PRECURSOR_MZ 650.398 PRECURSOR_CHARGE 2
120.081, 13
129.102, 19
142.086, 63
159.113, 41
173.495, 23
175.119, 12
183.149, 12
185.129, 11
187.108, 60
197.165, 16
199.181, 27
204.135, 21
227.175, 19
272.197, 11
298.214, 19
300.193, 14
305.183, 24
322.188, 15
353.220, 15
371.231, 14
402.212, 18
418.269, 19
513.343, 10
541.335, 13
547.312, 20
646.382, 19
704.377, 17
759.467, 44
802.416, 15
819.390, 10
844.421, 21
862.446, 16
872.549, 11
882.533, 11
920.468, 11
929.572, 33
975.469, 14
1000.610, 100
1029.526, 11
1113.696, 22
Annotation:
  204.14 y2
  305.18 y3
  418.27 y4
  547.31 y5
  646.38 y6
  759.47 y7
  872.55 y8
  929.57 y9
  1000.61 y10
  1113.70 y11
  300.19 b2
  371.23 b3
  541.34 b5
  882.53 b8
  129.10 y1-H2O
  187.11 y2-NH3
  353.22 b3-H2O
  159.11 a1
  272.20 a2
  513.34 a5
  185.13 int LA
  199.18 int IL-CO
  227.18 int IL
Best candidate: K[Carboxymethyl]LAGILVELTGK
Confidence in the match: 75%

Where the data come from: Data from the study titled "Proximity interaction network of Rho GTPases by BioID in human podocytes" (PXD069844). This one is from Homo sapiens. Conditions of this sample: material: immortalized podocytes, streptavidin pulldown; treatment: BioID bait Cdc42; genotype: wild type. Digest: trypsin. Measured on Orbitrap Fusion.